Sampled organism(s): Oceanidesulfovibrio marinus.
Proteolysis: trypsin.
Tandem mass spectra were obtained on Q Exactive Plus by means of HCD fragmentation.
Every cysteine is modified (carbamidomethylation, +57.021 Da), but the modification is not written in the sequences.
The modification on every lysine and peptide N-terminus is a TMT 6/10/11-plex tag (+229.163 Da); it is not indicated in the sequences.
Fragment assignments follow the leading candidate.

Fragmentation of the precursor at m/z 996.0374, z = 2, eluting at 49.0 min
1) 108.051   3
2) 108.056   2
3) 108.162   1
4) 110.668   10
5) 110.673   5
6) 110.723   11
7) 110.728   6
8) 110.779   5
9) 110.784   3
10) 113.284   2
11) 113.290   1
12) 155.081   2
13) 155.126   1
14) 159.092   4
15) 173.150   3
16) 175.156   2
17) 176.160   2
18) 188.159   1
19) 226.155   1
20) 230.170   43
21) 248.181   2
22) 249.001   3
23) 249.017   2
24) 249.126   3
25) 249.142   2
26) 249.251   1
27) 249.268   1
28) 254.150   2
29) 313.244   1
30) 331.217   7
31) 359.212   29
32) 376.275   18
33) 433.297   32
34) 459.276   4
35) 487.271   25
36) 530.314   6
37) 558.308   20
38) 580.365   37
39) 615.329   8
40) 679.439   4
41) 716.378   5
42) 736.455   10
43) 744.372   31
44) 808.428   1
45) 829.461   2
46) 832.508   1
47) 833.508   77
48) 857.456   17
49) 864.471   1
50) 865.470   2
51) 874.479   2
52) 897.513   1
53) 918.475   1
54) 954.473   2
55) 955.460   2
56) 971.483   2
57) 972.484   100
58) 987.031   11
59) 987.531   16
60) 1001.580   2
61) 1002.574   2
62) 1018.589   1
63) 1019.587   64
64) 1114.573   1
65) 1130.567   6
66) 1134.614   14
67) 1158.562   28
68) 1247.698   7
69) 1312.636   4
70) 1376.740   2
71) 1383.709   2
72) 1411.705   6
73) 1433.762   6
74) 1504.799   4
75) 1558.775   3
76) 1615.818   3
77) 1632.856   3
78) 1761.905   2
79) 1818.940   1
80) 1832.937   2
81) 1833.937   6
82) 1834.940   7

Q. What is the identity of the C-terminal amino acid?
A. Lysine (K)

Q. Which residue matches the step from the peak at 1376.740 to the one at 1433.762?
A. The step is 57.022; glycine (G) has residue mass 57.021 and matches it.

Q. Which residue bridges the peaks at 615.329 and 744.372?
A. The observed gap, 129.043, agrees with the residue mass of glutamate (E), 129.043.

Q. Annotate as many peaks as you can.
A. 376.28 y1, 433.30 y2, 580.37 y3, 679.44 y4, 736.46 y5, 833.51 y6, 1019.59 y7, 1134.61 y8, 1247.70 y9, 1376.74 y10, 1433.76 y11, 1504.80 y12, 1632.86 y13, 359.21 b1, 487.27 b2, 558.31 b3, 615.33 b4, 744.37 b5, 857.46 b6, 972.48 b7, 1158.56 b8, 1312.64 b10, 1411.71 b11, 1558.78 b12, 954.47 b7-H2O, 955.46 b7-NH3, 331.22 a1, 459.28 a2, 530.31 a3, 716.38 a5, 829.46 a6, 1130.57 a8, 1383.71 a11, 987.03 p-H2O++, 987.53 p-NH3++, 155.08 PG internal, 254.15 PGV internal, 159.09 immonium W, 230.17 whole tag

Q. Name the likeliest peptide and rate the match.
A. EQAGEIDWPGVFGK
How sure: 0.99

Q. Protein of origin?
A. DUF169 domain-containing protein (DQK91_05630, A0A6P1ZJ98), residues 49 to 62.

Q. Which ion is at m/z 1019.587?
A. At m/z 1019.587 the ion is y7, which denotes the last 7 residues (WPGVFGK), charge 1+.

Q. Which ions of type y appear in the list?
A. y1, y2, y3, y4, y5, y6, y7, y8, y9, y10, y11, y12 and y13.

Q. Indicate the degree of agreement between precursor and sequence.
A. Against the calculated m/z of 996.0356, the error is +1.8 ppm.